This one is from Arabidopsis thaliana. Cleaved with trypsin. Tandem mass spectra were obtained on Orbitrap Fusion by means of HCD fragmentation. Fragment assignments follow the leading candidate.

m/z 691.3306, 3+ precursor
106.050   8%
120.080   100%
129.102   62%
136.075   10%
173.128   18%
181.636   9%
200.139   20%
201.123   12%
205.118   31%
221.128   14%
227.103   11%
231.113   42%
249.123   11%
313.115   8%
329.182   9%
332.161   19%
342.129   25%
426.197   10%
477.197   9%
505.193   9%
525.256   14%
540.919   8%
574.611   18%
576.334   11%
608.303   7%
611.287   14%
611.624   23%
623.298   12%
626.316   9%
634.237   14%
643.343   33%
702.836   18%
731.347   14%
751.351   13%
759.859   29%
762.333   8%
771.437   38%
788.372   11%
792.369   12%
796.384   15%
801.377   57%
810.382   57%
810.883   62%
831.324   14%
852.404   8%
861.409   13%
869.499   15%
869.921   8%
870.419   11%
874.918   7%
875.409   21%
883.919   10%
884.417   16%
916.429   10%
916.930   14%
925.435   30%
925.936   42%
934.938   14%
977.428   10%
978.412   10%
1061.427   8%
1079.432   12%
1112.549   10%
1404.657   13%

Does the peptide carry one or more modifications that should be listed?
No modification to report.

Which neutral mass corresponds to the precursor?
(m/z − 1.00728) × 3 = 2070.970 Da.

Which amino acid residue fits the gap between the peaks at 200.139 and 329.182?
Subtraction gives 129.043, which matches the residue mass of glutamate (E) (129.043).

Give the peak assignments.
106.05 → y1
205.12 → y2
200.14 → b2
329.18 → b3
643.34 → b6
771.44 → b7
1112.55 → b10
1404.66 → b12
702.84 → b12^2
731.35 → b13^2
759.86 → b14^2
810.38 → b15^2
883.92 → b16^2
426.20 → b4-NH3
626.32 → b6-NH3
751.35 → b14-NH3^2
801.38 → b15-H2O^2
874.92 → b16-H2O^2
875.41 → b16-NH3^2
925.44 → b17-H2O^2
925.94 → b17-NH3^2
173.13 → int(SL-CO)
201.12 → int(SL)
221.13 → int(TF-CO)
227.10 → int(PE)
231.11 → int(TF-H2O)
249.12 → int(TF)
342.13 → int(PED)
505.19 → int(PEDY)
634.24 → int(PEDYE)
120.08 → immonium F
136.08 → immonium Y
810.88 → b15^2 13C
884.42 → b16^2 13C

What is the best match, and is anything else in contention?
AKENSLKPEDYEGGTFTVS (confident)

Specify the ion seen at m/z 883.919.
It is b16^2 at m/z 883.919: the first 16 residues (AKENSLKPEDYEGGTF), charge 2+.

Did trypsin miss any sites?
1, namely after K2.

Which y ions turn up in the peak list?
y1 and y2.

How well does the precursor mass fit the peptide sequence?
Using the theoretical m/z of 691.3321, one obtains an error of -2.2 ppm.